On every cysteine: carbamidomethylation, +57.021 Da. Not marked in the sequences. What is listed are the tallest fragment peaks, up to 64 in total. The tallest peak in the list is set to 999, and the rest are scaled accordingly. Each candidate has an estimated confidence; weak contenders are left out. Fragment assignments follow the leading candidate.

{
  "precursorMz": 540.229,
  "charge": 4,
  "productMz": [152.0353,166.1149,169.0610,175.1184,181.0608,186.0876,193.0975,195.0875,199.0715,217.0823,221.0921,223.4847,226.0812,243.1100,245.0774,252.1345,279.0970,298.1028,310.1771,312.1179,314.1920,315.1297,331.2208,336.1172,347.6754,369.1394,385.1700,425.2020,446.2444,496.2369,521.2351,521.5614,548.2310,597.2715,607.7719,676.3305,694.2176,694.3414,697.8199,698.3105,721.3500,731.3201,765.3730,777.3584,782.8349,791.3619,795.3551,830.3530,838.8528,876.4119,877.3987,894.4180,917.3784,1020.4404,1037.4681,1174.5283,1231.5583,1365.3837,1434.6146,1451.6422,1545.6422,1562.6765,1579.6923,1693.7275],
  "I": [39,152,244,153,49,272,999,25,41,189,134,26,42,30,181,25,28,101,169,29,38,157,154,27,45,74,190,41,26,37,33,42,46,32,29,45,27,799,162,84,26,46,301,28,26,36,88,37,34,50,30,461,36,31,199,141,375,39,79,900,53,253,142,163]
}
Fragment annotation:
y1	175.1184
y2	331.2208
y2(2+)	166.1149
y3	446.2444
y8	1037.4681
y9	1174.5283
y10	1231.5583
y11(2+)	697.8199
y12	1451.6422
y13	1579.6923
y14	1693.7275
b2	221.0921
b3	336.1172
y2-NH3	314.1920
y6-H2O	777.3584
y8-NH3	1020.4404
y10-NH3(2+)	607.7719
y12-NH3	1434.6146
y13-NH3	1562.6765
y14-NH3(2+)	838.8528
a2	193.0975
internal-QG	186.0876
internal-GH	195.0875
internal-DE-CO	217.0823
internal-NQ	243.1100
internal-DE	245.0774
internal-YD	279.0970
Potential peptides:
- GYDENQGYGHNQGYEDRR [confident, 99%]
Chemical formula: C89H124N30O34
Calculated mass: 2156.8896 Da
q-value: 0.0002
Neutral mass: 2156.887 Da

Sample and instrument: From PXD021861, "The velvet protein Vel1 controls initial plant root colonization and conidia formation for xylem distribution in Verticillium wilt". The sample derives from Verticillium dahliae JR2. Sample conditions: strain: JR2; material: mycelium; medium: potato dextrose medium; time: 72 h growth; extract: GFP-Trap affinity pull-down. Protein digestion was performed with trypsin. Acquisition was done on Q Exactive HF. Charge deconvolution was applied to those fragments whose charge was readable.